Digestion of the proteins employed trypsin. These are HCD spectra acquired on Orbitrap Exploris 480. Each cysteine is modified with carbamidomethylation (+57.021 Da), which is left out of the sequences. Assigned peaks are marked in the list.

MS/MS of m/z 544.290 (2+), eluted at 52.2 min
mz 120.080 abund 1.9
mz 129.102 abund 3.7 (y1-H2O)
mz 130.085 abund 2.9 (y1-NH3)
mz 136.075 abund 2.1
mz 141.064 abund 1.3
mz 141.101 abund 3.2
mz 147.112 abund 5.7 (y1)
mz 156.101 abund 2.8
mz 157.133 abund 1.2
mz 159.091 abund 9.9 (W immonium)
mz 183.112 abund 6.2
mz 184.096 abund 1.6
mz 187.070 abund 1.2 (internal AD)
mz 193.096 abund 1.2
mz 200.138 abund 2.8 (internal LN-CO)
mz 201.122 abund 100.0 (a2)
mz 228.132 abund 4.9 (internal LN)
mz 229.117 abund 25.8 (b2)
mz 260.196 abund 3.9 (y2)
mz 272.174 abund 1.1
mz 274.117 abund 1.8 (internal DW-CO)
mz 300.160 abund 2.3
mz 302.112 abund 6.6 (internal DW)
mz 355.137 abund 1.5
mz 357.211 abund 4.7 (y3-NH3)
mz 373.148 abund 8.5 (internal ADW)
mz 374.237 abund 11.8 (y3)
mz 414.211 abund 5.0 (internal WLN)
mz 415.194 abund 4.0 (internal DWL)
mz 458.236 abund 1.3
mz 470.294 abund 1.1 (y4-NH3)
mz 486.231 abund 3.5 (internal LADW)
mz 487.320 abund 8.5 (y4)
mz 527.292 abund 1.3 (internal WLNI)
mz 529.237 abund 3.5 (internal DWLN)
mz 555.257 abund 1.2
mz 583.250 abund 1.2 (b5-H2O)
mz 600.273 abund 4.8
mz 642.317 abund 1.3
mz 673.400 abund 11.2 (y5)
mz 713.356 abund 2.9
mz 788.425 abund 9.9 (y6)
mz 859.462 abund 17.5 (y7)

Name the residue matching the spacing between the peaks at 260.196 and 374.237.
The peaks are 114.041 apart, matching asparagine (N) with residue mass 114.043.

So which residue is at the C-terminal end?
Residue: lysine (K).

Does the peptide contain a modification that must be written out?
No, none to report.

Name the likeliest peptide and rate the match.
DLADWLNIK (near certain)

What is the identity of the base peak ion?
mz=201.122; ion=a2; description=the first 2 residues (DL), charge 1+, minus CO